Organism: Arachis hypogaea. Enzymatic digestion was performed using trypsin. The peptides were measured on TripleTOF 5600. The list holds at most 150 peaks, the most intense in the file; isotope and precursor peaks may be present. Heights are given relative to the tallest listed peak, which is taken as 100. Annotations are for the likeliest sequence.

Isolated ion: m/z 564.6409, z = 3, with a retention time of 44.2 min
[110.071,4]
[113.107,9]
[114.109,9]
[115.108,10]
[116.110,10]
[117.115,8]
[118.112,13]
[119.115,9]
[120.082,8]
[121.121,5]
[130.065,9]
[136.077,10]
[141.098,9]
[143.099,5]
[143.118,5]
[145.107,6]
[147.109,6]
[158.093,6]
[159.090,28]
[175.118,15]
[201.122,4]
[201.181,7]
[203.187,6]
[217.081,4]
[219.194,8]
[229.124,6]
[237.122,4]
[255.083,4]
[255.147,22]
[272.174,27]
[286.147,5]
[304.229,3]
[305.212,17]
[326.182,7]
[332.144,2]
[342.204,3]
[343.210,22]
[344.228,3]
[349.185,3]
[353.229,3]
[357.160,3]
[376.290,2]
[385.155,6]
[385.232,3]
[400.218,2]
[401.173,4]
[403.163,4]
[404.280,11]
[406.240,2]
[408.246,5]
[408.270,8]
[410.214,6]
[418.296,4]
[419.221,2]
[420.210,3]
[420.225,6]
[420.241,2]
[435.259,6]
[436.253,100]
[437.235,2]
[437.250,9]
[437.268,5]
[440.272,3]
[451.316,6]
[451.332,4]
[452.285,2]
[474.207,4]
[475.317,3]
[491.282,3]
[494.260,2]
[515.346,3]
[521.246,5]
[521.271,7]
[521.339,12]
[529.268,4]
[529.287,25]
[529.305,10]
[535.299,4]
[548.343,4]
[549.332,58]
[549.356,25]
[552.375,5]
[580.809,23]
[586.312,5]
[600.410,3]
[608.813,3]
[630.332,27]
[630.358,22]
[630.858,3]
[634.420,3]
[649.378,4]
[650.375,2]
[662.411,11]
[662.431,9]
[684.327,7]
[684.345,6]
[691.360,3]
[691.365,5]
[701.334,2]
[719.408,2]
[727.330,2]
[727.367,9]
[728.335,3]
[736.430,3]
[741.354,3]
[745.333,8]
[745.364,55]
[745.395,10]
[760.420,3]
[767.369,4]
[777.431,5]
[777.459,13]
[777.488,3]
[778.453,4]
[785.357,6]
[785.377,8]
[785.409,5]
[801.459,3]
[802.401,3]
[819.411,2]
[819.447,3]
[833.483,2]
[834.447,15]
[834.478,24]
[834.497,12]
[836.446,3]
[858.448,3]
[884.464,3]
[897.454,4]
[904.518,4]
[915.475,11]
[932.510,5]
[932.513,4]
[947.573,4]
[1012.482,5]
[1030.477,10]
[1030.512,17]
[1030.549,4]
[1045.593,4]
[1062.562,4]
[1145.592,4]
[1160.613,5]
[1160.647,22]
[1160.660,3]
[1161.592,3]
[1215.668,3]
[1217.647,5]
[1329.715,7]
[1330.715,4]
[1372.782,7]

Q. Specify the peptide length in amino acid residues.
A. Residue count: 12.

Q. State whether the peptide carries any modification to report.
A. Yes. Mods: an iTRAQ 8-plex tag on the N-terminus.

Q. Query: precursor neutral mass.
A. 1690.901 Da [(m/z − 1.00728) × 3].

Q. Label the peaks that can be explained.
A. 175.118 is y1; 272.174 is y2; 343.210 is y3; 529.287 is y4; 630.332 is y5; 745.364 is y6; 858.448 is y7; 915.475 is y8; 1030.512 is y9; 436.253 is b1; 549.332 is b2; 662.431 is b3; 777.459 is b4; 834.478 is b5; 947.573 is b6; 1062.562 is b7; 158.093 is y1-NH3; 255.147 is y2-NH3; 326.182 is y3-NH3; 727.367 is y6-H2O; 728.335 is y6-NH3; 897.454 is y8-H2O; 1012.482 is y9-H2O; 521.339 is a2; 634.420 is a3; 217.081 is internal DT; 342.204 is internal LID; 403.163 is internal DTW; 159.090 is W immonium; 305.212 is cleaved tag; 113.107 is reporter; 114.109 is reporter; 115.108 is reporter; 116.110 is reporter; 117.115 is reporter; 118.112 is reporter; 119.115 is reporter; 121.121 is reporter

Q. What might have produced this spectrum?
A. {"[iTRAQ8plex]-MLIDGIDTWAPR": 0.99}

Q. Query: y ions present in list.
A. y1, y2, y3, y4, y5, y6, y7, y8 and y9.